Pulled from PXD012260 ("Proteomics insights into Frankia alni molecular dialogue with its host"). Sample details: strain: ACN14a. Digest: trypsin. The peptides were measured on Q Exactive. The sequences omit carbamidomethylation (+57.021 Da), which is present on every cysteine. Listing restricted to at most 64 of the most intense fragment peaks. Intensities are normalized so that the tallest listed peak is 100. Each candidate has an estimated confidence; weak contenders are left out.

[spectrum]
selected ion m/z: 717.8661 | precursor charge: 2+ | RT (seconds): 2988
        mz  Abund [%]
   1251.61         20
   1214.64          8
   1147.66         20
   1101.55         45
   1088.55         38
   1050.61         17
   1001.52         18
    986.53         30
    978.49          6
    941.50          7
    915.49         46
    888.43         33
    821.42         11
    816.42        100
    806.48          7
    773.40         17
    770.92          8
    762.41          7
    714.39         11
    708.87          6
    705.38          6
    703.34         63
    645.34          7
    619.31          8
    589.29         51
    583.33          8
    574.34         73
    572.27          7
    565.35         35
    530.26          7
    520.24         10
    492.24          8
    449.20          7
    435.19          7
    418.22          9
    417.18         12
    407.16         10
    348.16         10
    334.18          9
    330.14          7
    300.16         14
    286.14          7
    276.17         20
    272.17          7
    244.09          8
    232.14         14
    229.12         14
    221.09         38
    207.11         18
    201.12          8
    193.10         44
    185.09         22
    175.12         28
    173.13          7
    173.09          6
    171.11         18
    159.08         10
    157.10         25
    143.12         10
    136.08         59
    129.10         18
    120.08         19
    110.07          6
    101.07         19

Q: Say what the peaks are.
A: [(136.08, "Y immonium"), (143.12, "int(AV-CO)"), (171.11, "int(AV)"), (175.12, "y1+"), (193.10, "a2+"), (201.12, "int(LD-CO)"), (221.09, "b2+"), (229.12, "int(LD)"), (276.17, "y2+"), (286.14, "int(DAV)"), (300.16, "int(LDA)"), (334.18, "b3+"), (449.20, "b4+"), (492.24, "y4+"), (520.24, "b5+"), (572.27, "y5-NH3+"), (589.29, "y5+"), (619.31, "b6+"), (703.34, "y6+"), (714.39, "b7-H2O+"), (816.42, "y7+"), (915.49, "y8+"), (986.53, "y9+"), (1101.55, "y10+"), (1214.64, "y11+")]

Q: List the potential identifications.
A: GYLDAVINPSETR (0.99)
Probably co-isolated: SPYSIDQNLWGR, charge 2, m/z 718.36; its peaks: b2+ 185.09, y2+ 232.14, b3+ 348.16, y3+ 418.22, b4+ 435.19, y5+ 645.34, y6+ 773.40, y7+ 888.43, y8+ 1001.52, y9+ 1088.55, y10+ 1251.61